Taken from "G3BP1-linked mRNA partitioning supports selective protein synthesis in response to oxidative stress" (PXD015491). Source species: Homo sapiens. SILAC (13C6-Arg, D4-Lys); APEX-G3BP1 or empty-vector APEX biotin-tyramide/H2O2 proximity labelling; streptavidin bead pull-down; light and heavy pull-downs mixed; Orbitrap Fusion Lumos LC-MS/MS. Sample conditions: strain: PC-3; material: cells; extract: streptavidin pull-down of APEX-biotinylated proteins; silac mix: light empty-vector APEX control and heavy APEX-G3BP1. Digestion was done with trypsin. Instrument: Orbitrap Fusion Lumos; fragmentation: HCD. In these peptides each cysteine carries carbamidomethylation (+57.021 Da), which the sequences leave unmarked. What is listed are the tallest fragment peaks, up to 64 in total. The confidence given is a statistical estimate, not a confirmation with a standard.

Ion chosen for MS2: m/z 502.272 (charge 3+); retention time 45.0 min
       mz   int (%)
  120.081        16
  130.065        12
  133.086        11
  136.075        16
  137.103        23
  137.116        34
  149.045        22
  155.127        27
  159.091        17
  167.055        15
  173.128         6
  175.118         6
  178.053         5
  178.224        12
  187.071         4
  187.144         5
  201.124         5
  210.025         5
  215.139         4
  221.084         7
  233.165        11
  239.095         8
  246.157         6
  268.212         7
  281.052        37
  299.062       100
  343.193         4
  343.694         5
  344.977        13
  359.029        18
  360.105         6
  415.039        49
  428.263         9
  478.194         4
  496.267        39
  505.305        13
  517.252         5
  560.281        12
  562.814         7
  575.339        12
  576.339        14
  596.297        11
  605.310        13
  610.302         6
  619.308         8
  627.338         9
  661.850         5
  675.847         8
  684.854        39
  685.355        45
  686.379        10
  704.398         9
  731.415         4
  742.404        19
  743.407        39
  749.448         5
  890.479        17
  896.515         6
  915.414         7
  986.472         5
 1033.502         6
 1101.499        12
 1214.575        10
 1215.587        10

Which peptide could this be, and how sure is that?
K(+8.01)DEDLFR(+10.01)EWLK(+8.01) (very strong)

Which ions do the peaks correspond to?
120.081: imm(F); 137.116: y(1)-H2O; 155.127: y(1); 159.091: imm(W); 268.212: y(2); 360.105: internal DED; 496.267: precursor-H2O+++; 505.305: y(7)++; 517.252: b(8)-H2O++; 562.814: y(8)++; 610.302: b(9)-H2O++; 619.308: b(9)++; 627.338: y(9)++; 675.847: b(10)++; 684.854: y(10)++; 685.355: y(10)++ M+1; 749.448: y(5); 896.515: y(6); 1033.502: b(8)-H2O

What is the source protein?
Barrier-to-autointegration factor (BANF1, O75531), residues 54 to 64.

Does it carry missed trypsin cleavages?
No, none.